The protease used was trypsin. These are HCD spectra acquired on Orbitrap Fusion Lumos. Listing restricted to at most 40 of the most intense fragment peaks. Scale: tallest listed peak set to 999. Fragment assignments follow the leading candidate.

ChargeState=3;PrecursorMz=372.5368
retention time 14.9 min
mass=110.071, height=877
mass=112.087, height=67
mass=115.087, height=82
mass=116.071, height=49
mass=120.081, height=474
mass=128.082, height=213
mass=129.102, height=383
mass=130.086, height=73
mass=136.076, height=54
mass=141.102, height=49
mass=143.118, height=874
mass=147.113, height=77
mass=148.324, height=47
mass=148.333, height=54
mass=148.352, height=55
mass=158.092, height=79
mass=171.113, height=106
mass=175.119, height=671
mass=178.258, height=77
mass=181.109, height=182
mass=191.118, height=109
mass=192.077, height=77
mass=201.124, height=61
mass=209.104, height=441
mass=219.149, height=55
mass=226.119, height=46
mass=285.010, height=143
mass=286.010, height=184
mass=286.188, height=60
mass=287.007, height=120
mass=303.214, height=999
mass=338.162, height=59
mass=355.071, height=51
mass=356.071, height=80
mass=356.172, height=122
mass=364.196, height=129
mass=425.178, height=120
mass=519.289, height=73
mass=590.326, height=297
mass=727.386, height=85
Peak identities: 175.119 y1, 303.214 y2, 519.289 y4, 590.326 y5, 727.386 y6, 364.196 y6^2, 171.113 b2, 158.092 y1-NH3, 286.188 y2-NH3, 143.118 a2, 181.109 internal AH-CO, 209.104 internal AH, 356.172 internal FAH, 425.178 internal HATD, 110.071 imm. H, 112.087 imm. R-NH3, 120.081 imm. F
Best hit: AVFAHATDKR
Match probability: 0.99
Mods: none
Precursor mass error: +0.2 ppm
Backbone bonds with an ion: 6 of 9